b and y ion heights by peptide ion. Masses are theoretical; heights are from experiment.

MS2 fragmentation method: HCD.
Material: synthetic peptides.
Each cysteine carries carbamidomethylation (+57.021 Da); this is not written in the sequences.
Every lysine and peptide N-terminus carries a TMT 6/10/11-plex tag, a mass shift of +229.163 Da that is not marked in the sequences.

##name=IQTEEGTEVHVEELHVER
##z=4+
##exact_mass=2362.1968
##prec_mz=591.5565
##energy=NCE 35
M/Z	Relative intensity	Ion
175.119	46	y1
270.648	27	y4++
304.162	21	y2
327.190	11	y5++
343.254	74	b1
383.200	20	y9+++
403.230	46	y3
416.223	7	y10+++
456.233	4	y7++
471.313	100	b2
505.767	10	y8++
540.289	36	y4
572.361	65	b3
574.296	61	y9++
623.831	13	y10++
653.373	25	y5
677.346	9	b10++
688.352	8	y11++
701.403	62	b4
738.876	7	y12++
767.386	19	y13++
782.416	24	y6
791.402	5	b12++
830.446	23	b5
831.908	15	y14++
855.923	6	b13++
887.467	23	b6
911.458	98	y7
912.465	47	b14++
1010.527	86	y8
1117.557	21	b8
1147.585	51	y9
1216.626	7	b9
1246.654	7	y10
//

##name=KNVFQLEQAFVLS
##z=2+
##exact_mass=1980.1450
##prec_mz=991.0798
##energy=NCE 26
M/Z	Relative intensity	Ion
219.134	3	y2
465.271	1	y4
587.428	2	b1
594.879	5	b6++
659.400	14	b7++
664.366	1	y6
723.429	39	b8++
758.948	100	b9++
800.539	2	b3
832.482	94	b10++
882.016	75	b11++
938.558	20	b12++
947.608	2	b4
1075.666	2	b5
1188.750	2	b6
1317.793	2	b7
//

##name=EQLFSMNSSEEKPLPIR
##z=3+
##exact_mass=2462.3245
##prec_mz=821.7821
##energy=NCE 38
M/Z	Relative intensity	Ion
175.119	100	y1
288.203	5	y2
359.213	71	b1
385.256	50	y3
476.829	66	y6++
487.271	89	b2
498.340	6	y4
541.350	29	y7++
595.393	70	y5
600.355	78	b3
605.871	9	y8++
649.388	11	y9++
692.904	13	y10++
747.424	59	b4
749.925	11	y11++
815.445	12	y12++
834.456	46	b5
858.961	22	y13++
932.495	22	y14++
934.977	38	b12++
952.651	17	y6
965.496	16	b6
983.503	9	b13++
989.037	11	y15++
1040.045	21	b14++
1053.067	11	y16++
1079.539	13	b7
1081.693	8	y7
1145.114	21	b16++
1166.571	5	b8
1210.736	4	y8
1297.768	8	y9
1498.843	6	y11
1511.689	7	b11
//